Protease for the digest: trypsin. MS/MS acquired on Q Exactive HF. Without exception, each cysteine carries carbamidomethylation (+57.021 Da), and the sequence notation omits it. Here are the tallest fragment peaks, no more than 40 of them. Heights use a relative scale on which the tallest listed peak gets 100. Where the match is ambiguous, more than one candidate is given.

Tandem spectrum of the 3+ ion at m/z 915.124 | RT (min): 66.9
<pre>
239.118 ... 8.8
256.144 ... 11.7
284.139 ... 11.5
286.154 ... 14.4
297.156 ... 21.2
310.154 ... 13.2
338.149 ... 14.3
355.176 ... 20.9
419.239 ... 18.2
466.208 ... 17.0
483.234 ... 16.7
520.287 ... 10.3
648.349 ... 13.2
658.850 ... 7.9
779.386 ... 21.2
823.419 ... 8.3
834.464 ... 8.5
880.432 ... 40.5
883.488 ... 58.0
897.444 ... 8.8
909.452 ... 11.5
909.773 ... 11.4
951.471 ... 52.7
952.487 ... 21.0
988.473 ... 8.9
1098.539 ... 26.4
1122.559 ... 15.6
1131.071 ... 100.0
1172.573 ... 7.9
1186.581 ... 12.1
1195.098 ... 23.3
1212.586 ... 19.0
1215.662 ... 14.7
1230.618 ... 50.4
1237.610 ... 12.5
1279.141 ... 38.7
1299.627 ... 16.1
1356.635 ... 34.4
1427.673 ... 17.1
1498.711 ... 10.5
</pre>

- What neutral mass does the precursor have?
  2742.350 Da, calculated as (m/z − 1.00728) × 3.

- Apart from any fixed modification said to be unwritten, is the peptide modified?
  None.

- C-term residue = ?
  It is arginine (R).

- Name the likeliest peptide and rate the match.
  WPAQPVRPNAQAAGSNFATMQTPFR (near certain)

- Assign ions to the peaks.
  m/z 256.14: a2
m/z 284.14: b2
m/z 297.16: int PAQ
m/z 355.18: b3
m/z 419.24: y3
m/z 466.21: b4-NH3
m/z 483.23: b4
m/z 520.29: y4
m/z 648.35: y5
m/z 658.85: b12 2+
m/z 779.39: y6
m/z 823.42: b16 2+
m/z 880.43: y7
m/z 909.45: precursor-NH3 3+
m/z 951.47: y8
m/z 1098.54: y9
m/z 1122.56: y21-NH3 2+
m/z 1131.07: y21 2+
m/z 1186.58: y22-NH3 2+
m/z 1195.10: y22 2+
m/z 1212.59: y10
m/z 1230.62: y23 2+
m/z 1279.14: y24 2+
m/z 1299.63: y11
m/z 1356.64: y12
m/z 1427.67: y13
m/z 1498.71: y14

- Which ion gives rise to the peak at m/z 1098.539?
  m/z 1098.539 is assigned as y9, that is, the last 9 residues (FATMQTPFR), charge 1+.